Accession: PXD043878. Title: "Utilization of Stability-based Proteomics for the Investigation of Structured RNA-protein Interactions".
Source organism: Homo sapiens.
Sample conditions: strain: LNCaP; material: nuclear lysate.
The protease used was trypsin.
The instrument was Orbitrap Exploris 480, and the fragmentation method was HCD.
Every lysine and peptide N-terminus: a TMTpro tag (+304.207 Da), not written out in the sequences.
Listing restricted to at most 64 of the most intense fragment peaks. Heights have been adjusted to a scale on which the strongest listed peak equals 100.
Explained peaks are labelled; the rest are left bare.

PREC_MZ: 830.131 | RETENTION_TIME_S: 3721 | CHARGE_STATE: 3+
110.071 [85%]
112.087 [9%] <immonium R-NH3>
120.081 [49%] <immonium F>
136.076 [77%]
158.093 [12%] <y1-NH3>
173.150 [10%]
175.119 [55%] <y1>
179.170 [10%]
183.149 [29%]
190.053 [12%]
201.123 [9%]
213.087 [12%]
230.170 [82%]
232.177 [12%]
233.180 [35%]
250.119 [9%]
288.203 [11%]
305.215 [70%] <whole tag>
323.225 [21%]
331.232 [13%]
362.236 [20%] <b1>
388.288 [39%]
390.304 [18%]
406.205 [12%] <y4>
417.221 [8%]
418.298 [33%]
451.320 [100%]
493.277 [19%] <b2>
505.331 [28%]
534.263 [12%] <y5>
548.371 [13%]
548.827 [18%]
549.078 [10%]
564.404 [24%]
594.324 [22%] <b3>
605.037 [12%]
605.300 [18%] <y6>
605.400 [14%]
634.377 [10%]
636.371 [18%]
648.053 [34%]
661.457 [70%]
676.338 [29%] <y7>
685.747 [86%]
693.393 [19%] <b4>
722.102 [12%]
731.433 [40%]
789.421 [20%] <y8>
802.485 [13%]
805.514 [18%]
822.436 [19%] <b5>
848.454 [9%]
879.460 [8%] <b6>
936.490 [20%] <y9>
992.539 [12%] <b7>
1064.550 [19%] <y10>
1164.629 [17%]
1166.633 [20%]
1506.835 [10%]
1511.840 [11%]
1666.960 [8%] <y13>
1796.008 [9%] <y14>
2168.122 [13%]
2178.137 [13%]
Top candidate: GMTVEGLKQFIAAQGSSR
Estimated confidence: 99%
Theoretical neutral mass: 2487.3765 Da
Backbone bonds with an ion: 15 of 17
From protein: Bifunctional glutamate/proline--tRNA ligase (EPRS1, P07814)
Protein positions: 465-482
Taxon: Homo sapiens
Precursor neutral mass: 2487.371 Da
Stretches of unproven order: G15-S17